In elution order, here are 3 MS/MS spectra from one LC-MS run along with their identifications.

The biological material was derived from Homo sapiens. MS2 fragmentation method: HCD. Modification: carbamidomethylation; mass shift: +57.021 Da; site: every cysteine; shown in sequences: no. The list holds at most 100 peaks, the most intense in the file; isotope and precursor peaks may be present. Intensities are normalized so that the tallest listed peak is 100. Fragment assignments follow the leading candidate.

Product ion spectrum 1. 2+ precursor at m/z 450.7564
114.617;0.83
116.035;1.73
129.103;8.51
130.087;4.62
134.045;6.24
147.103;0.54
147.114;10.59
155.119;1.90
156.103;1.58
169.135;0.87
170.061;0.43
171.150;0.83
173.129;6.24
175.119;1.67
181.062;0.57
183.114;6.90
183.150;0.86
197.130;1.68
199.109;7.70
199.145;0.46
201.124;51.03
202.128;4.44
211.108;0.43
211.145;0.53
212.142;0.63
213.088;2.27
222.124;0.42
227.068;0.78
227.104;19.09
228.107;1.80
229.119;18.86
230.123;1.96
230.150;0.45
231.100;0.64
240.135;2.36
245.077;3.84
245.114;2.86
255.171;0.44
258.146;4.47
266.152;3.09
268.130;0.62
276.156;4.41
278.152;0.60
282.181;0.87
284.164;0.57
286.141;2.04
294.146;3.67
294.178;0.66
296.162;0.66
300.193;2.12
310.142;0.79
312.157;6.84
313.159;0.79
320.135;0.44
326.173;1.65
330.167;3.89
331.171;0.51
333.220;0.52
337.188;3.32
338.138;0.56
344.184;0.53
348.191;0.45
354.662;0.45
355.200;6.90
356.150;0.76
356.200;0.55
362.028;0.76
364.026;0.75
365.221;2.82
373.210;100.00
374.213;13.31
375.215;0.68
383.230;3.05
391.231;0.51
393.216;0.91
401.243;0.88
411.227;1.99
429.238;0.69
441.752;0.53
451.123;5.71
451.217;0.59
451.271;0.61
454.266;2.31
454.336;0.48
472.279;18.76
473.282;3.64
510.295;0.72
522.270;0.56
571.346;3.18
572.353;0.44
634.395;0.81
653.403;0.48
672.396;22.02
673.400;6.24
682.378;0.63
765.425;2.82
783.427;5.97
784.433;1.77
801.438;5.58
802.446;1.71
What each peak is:
129.10 y1-H2O+
130.09 y1-NH3+
147.11 y1+
169.14 int(VP-CO)
171.15 int(VV-CO)
197.13 int(VP)
199.11 int(PE-CO)
199.15 int(VV)
201.12 a2+
202.13 a2+ isotope
211.11 b2-H2O+
213.09 int(ET-H2O)
227.10 int(PE)
228.11 int(PE) isotope
229.12 b2+
230.12 b2+ isotope
231.10 int(ET)
258.15 y2-H2O+
276.16 y2+
282.18 int(TVV-H2O)
300.19 int(TVV)
312.16 b3-H2O+
313.16 b3-H2O+ isotope
326.17 int(VPE)
330.17 b3+
331.17 b3+ isotope
355.20 y3-H2O+
356.20 y3-H2O+ isotope
373.21 y3+
374.21 y3+ isotope
375.22 y3+ 2nd isotope
401.24 a4+
411.23 b4-H2O+
429.24 b4+
441.75 p-H2O++
454.27 y4-H2O+
472.28 y4+
473.28 y4+ isotope
510.30 b5-H2O+
571.35 y5+
572.35 y5+ isotope
672.40 y6+
673.40 y6+ isotope
783.43 y7-H2O+
784.43 y7-H2O+ isotope
801.44 y7+
802.45 y7+ isotope
ID: VETVVPEK (confidence 99%)

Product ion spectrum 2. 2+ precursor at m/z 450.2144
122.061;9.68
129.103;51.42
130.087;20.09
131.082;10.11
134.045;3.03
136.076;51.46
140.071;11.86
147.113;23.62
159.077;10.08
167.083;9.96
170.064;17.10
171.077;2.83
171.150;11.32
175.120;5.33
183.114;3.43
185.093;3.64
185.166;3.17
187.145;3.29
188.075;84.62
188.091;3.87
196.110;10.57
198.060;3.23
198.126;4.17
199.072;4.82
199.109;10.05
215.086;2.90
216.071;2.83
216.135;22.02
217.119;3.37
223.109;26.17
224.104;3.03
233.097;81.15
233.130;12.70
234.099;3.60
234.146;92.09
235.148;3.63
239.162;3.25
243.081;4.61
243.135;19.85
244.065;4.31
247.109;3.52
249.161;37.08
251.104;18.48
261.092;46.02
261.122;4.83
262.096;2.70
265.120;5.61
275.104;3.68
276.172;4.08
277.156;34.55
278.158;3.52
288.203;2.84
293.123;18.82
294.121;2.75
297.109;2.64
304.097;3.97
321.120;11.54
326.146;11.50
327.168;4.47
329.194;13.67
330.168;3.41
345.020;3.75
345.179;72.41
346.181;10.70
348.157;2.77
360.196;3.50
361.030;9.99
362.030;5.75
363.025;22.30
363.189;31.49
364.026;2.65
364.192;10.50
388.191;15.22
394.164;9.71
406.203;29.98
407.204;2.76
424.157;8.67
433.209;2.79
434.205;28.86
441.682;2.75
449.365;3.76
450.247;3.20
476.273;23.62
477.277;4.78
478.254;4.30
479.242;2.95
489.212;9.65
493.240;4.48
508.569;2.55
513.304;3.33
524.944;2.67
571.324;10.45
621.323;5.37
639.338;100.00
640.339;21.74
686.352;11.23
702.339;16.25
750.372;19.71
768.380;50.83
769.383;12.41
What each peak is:
129.10 y1-H2O+
130.09 y1-NH3+
136.08 Imm-Y
147.11 y1+
216.14 y2-H2O+
217.12 y2-NH3+
233.10 a2+
234.10 a2+ isotope
234.15 y2+
235.15 y2+ isotope
243.08 b2-H2O+
243.14 int(LE)
249.16 int(YL-CO)
261.09 b2+
262.10 b2+ isotope
277.16 int(YL)
278.16 int(YL) isotope
330.17 int(LES)
345.18 y3-H2O+
346.18 y3-H2O+ isotope
363.19 y3+
364.19 y3+ isotope
424.16 b3+
476.27 y4+
477.28 y4+ isotope
621.32 y5-H2O+
639.34 y5+
640.34 y5+ isotope
750.37 y6-H2O+
768.38 y6+
769.38 y6+ isotope
ID: MEYLESK (confidence 99%)

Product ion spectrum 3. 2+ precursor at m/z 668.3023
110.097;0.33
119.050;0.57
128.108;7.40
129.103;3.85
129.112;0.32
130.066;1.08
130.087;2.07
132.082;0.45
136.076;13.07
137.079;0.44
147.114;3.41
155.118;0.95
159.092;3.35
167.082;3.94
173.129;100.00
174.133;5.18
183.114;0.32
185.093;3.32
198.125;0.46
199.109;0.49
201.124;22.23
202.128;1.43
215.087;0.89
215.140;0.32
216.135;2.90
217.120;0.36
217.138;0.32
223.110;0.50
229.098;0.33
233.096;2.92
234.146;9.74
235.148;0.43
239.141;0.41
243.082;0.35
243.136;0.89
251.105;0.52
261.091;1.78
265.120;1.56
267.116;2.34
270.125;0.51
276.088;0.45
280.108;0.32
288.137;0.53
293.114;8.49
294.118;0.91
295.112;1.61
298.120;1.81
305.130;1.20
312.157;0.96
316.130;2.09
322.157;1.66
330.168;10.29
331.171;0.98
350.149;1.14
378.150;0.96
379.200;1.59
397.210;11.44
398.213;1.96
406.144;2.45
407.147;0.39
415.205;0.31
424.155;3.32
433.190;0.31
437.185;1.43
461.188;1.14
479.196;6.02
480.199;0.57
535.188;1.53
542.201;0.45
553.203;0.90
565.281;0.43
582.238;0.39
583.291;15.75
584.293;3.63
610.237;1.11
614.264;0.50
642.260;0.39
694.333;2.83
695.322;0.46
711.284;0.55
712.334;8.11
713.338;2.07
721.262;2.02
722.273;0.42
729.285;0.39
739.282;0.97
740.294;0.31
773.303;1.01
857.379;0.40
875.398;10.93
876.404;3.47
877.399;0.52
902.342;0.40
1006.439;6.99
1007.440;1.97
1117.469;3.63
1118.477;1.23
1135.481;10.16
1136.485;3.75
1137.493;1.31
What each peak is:
129.10 y1-H2O+
130.09 y1-NH3+
136.08 Imm-Y
137.08 Imm-Y isotope
147.11 y1+
159.09 Imm-W
173.13 a2+
174.13 a2+ isotope
183.11 b2-H2O+
201.12 b2+
202.13 b2+ isotope
215.14 int(IE-CO)
216.14 y2-H2O+
217.12 y2-NH3+
217.14 y2-H2O+ isotope
223.11 int(YS-CO)
233.10 int(EM-CO)
234.15 y2+
235.15 y2+ isotope
243.08 int(EM-H2O)
243.14 int(IE)
251.11 int(YS)
261.09 int(EM)
265.12 int(YE-CO)
267.12 int(MY-CO)
288.14 int(EW-CO)
293.11 int(YE)
294.12 int(YE) isotope
295.11 int(MY)
298.12 int(EW-H2O)
312.16 b3-H2O+
316.13 int(EW)
322.16 int(WY-CO)
330.17 b3+
331.17 b3+ isotope
350.15 int(WY)
379.20 y3-H2O+
397.21 y3+
398.21 y3+ isotope
406.14 int(EMY-H2O)
407.15 int(EMY-H2O) isotope
424.16 int(EMY)
437.19 int(WYS)
461.19 int(YEW-H2O)
479.20 int(YEW)
480.20 int(YEW) isotope
553.20 int(EMYE)
565.28 y4-H2O+
583.29 y4+
584.29 y4+ isotope
610.24 int(MYEW)
642.26 int(YEWY)
712.33 y5+
713.34 y5+ isotope
857.38 y6-H2O+
875.40 y6+
876.40 y6+ isotope
1006.44 y7+
1007.44 y7+ isotope
1117.47 y8-H2O+
1118.48 y8-H2O+ isotope
1135.48 y8+
1136.49 y8+ isotope
1137.49 y8+ 2nd isotope
ID: SIEMYEWYSK (confidence 99%)